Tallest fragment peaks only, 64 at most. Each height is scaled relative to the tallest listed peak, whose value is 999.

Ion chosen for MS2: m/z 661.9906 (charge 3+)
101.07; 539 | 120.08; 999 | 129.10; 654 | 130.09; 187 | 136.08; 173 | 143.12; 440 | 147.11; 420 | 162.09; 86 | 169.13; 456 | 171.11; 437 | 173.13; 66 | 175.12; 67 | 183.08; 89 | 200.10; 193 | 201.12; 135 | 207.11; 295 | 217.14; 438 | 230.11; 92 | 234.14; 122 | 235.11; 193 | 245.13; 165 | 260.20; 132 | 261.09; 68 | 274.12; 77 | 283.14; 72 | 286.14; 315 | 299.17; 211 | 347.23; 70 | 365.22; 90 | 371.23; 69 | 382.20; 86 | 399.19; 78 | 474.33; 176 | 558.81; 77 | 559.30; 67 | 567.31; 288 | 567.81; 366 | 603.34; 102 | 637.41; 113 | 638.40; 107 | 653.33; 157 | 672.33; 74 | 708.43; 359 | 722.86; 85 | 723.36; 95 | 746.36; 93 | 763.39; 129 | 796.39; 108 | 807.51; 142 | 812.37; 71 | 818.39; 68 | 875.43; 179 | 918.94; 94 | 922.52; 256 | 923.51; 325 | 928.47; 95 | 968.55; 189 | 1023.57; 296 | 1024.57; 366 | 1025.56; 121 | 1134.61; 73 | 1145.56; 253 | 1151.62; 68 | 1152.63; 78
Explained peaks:
ion	m/z
y1	147.11
y2	234.14
y3	347.23
y7	763.39
y7++	382.20
y12	1145.56
y15++	722.86
y16++	796.39
y18++	875.43
y19++	918.94
b2	235.11
y1-H2O	129.10
y1-NH3	130.09
y7-NH3	746.36
b3-H2O	274.12
a2	207.11
int GDI	286.14
imm. F	120.08
y15++ isotope	723.36
Top hit: FSGTFGNKPGGGNPFGDISK
Confidence in the match: strong
Mods: none; Precursor error: +0.7 ppm; Explained intensity: 35%; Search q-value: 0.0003; Precursor neutral mass: 1982.950 Da; Residues the ladder does not order: G3-T4, G6-K8, P9-N13, P14-D17
Another precursor seems to contribute: VAQTDVAYTLIK, charge 2, m/z 661.37; its peaks: b2 171.11, y2 260.20, b3 299.17, y4 474.33, y6 708.43, y8 922.52, y9 1023.57

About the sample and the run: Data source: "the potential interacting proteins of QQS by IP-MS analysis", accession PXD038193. The sample comes from Arabidopsis thaliana. Enzyme used for proteolysis: trypsin. Recorded with HCD fragmentation (instrument: LTQ).